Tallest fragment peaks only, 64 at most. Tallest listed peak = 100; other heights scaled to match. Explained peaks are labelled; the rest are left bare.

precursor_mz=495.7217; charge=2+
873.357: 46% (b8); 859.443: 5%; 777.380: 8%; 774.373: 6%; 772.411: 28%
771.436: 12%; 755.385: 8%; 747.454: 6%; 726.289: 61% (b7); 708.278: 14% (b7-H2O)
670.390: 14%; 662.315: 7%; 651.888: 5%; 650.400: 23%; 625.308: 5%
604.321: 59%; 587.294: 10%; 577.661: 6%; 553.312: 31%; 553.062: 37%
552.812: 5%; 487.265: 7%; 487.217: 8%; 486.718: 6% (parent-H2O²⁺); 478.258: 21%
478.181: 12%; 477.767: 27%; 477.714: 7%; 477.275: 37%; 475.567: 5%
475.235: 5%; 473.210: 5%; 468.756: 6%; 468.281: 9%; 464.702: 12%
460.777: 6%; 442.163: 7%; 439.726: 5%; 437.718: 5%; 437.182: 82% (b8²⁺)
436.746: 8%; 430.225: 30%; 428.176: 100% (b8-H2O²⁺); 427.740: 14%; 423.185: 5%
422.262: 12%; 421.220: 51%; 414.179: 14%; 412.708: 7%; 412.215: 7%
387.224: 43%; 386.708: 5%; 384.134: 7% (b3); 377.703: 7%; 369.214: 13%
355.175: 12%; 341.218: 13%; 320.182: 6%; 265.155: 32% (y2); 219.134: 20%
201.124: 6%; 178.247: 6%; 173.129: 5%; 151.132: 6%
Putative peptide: HMDPSGTFV
Reliability: probable
PTMs: none
Molecular formula: C43H63N11O14S
Precursor error: +1.2 ppm
Explained intensity: 32%
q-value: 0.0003
Protein: Proteasome subunit alpha type-5 (PSMA5, P28066)
Organism: Homo sapiens
Precursor neutral mass: 989.429 Da
Order taken from the database: H1-D3, P4-T7

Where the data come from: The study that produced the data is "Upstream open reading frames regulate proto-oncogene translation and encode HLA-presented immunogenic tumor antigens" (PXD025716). Sample organism: Homo sapiens. Experimental condition: material: CD34-enriched hematopoietic progenitor cells from mobilized blood; clinical group: benign (no hematological malignancy); extract: HLA class I peptides (W6/32 immunoaffinity); method: nano-LC-MS/MS, Orbitrap Fusion Lumos, CID, positive. The peptides under study were measured in the absence of a protease digestion step. The method of fragmentation was CID.